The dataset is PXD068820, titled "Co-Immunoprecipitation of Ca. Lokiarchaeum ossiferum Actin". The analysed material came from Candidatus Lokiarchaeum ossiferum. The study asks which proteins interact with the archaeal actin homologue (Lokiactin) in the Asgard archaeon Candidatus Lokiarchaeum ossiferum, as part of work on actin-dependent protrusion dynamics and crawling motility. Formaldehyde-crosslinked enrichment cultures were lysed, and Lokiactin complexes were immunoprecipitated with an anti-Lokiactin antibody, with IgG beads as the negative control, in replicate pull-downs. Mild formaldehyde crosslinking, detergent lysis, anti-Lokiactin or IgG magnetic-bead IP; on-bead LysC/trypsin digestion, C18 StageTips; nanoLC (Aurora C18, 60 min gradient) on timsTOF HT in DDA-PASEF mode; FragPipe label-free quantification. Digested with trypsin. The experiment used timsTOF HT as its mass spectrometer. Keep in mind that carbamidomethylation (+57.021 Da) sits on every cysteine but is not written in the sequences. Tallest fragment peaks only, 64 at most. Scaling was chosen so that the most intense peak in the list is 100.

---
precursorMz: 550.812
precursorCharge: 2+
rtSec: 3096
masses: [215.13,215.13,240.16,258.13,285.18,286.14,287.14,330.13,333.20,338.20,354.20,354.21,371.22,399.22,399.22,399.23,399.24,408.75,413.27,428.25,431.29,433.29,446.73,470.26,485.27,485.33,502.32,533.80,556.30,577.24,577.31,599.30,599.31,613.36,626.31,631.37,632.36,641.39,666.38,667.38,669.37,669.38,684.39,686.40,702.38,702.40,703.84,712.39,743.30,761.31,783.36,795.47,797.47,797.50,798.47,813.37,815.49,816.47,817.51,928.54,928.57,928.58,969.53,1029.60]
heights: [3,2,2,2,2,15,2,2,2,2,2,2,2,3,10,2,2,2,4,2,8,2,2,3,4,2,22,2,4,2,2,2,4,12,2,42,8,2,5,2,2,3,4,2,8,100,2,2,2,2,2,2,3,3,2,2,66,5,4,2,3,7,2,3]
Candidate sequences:
  TPSLAELEKI, probability 99%
Molecular formula: C49H85N11O17
Calculated monoisotopic mass: 1099.6125 Da
Backbone bonds with an ion: 6 of 9
Protein match: Flavin-dependent thymidylate synthase (thyX, A0ABY6HSG3)
Position in protein: 271-280
Measured neutral mass: 1099.609 Da
Stretches of unproven order: T1-S3, E8-K9
Peak assignments:
y4: 502.32
y5: 631.37
y6: 702.40
y7: 815.49
b3: 286.14
b4: 399.22
b5: 470.26
b6: 599.30
b7: 712.39
b9: 969.53
b9^2+: 485.27
y5-H2O: 613.36
y6-H2O: 684.39
y7-H2O: 797.47
y7-NH3: 798.47
y7-H2O^2+: 399.24